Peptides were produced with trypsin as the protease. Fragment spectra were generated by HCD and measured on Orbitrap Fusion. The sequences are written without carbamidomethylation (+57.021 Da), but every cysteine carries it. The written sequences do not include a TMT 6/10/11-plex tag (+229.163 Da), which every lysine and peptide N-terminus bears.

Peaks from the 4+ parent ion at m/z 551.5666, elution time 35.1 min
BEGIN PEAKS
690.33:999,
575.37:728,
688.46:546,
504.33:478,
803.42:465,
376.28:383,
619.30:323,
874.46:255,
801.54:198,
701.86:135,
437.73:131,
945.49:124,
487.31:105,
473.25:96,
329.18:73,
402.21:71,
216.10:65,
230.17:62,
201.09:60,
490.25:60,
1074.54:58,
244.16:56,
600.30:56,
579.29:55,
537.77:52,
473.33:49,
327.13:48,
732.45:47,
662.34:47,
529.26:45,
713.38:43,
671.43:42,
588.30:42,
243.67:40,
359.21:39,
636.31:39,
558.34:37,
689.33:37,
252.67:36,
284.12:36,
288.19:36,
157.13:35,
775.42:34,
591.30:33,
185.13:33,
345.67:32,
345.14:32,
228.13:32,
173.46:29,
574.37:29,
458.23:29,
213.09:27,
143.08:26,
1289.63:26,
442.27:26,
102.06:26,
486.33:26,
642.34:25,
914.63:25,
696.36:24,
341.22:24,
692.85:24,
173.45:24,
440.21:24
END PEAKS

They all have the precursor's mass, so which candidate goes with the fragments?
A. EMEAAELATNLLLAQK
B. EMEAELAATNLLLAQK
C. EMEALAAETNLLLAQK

Answer: C
Series b and y, matched ions: 14 for A, 14 for B and 17 for C.

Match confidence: very high
Matched peaks: E immonium 102.06, internal AA 143.08, internal AL-28 157.13, internal AL 185.13, internal EA 201.09, internal TN 216.10, internal NL 228.13, tag ion 230.17, y2-17^2 244.16, y2^2 252.67, y3^2 288.19, internal ETN-18 327.13, internal TNL 329.18, internal NLL 341.22, internal ETN 345.14, b1 359.21, y1 376.28, internal TNLL 442.27, internal ETNL 458.23, y2-18 486.33, y2-17 487.31, b2 490.25, y2 504.33, y3-17 558.34, y3 575.37, a3 591.30, b3 619.30, a4 662.34, y4-17 671.43, y4 688.46, b4 690.33, a5 775.42, y5 801.54, b5 803.42, b6 874.46, y6 914.63, b7 945.49, b8 1074.54, b10 1289.63